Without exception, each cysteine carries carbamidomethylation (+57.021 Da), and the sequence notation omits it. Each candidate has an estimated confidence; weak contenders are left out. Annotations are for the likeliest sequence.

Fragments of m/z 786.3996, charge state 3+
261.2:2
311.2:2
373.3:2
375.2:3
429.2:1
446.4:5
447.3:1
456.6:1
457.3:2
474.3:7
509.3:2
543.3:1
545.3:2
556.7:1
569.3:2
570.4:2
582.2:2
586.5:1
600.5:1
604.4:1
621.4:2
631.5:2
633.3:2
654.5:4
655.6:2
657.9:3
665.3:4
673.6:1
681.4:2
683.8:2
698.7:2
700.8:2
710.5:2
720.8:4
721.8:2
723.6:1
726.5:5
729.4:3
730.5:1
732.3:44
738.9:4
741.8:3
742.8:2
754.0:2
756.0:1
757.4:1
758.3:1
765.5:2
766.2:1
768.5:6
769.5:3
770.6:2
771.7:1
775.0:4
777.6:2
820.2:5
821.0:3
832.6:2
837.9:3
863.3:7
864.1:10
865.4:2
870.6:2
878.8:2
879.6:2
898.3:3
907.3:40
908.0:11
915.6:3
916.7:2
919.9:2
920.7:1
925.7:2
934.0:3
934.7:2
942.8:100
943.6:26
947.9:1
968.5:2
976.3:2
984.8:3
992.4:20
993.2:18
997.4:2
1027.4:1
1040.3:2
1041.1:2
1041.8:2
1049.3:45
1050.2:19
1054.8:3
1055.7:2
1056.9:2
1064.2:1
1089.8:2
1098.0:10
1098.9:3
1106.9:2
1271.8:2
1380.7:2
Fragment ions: {"261.2": "b_2", "375.2": "b_3", "474.3": "b_4", "657.9": "b_11^2+", "732.3": "y_19^3+", "820.2": "y_13^2+", "878.8": "b_15^2+", "907.3": "y_15^2+", "915.6": "y_8", "916.7": "y_8 isotope", "942.8": "y_16^2+", "992.4": "y_17^2+", "1049.3": "y_18^2+", "1098.0": "y_19^2+"}
Best hit: YPNVASSYFREQGEQVEIIK
How sure: 99%
Other candidates: none
Chemical formula: C106H161N27O34
Precursor error: +3.0 ppm
Explained intensity: 52%
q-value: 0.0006
Organism: Bacillus subtilis
Order not shown by the fragments: Y8-E11, G13-Q15, V16-K20

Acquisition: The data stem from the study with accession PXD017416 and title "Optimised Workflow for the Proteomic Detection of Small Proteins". In terms of species, the sample is from Bacillus subtilis subsp. subtilis str. 168. The proteins had been digested by trypsin. Ion dissociation was performed by CID. Expect fragment mass errors of up to 0.5 m/z.